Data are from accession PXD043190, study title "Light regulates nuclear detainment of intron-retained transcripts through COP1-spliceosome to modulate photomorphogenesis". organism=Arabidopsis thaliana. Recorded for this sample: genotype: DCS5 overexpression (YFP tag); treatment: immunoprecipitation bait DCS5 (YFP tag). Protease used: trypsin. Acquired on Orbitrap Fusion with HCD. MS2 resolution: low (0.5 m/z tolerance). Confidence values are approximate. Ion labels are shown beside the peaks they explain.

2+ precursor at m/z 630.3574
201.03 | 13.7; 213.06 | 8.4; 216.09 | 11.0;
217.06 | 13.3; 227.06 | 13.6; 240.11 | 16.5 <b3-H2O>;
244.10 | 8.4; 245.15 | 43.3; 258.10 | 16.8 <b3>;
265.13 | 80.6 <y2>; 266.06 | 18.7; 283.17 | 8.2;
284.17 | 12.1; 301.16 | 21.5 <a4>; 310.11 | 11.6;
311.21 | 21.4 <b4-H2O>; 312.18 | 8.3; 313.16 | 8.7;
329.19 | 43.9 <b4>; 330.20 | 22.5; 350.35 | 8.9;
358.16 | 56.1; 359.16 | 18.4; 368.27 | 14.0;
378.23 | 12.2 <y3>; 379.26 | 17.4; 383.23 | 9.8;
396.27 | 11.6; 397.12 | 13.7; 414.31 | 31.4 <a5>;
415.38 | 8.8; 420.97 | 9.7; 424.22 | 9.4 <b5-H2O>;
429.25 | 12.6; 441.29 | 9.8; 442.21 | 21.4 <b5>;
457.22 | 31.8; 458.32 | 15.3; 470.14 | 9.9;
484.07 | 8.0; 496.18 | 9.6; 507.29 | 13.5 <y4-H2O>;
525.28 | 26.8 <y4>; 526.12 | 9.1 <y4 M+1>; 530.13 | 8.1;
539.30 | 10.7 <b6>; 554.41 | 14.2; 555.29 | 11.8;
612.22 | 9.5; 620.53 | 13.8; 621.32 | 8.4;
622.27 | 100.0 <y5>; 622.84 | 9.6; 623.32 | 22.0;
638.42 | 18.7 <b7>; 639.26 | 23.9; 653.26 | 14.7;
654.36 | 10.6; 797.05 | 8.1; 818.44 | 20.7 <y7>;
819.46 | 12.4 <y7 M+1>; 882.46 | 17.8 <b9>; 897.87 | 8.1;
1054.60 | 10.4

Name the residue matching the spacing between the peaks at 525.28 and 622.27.
The separation is 96.99, consistent with proline (P) at residue mass 97.05.

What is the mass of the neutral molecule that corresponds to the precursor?
1258.700 Da, which is the difference m/z − 1.00728 multiplied by 2.

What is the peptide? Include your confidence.
* IGSALPVPFIVM(+15.99) - almost certain, 99%